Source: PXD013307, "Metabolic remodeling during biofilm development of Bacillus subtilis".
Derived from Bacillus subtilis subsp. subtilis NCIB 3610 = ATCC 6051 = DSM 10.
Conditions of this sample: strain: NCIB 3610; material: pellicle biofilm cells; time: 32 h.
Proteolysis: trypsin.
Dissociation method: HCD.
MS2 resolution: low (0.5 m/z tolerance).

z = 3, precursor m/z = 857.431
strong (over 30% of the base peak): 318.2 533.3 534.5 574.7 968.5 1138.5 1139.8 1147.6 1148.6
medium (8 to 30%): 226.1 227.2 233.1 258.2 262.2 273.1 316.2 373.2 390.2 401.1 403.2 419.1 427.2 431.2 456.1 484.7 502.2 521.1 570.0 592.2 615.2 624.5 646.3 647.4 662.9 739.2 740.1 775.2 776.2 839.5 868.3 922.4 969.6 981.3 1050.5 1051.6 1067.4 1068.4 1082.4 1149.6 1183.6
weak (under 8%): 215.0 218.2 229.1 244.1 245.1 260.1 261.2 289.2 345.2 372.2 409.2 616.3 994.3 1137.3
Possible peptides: {"HGVDTN(deam)DIDVAWVPGAFEIPFAAK": "weak, 60%", "something else": "weak, 40%"}
Peak labels: 218.2 y2; 289.2 y3; 409.2 b4; 427.2 b8++; 484.7 b9++; 533.3 y5; 534.5 b10++; 570.0 b11++; 646.3 y6; 662.9 b12++; 922.4 y8; 968.5 b9; 969.6 b9 isotope; 1050.5 y10; 1051.6 y10 isotope; 1067.4 b10; 1068.4 b10 isotope; 1138.5 b11; 1147.6 y11; 1148.6 y11 isotope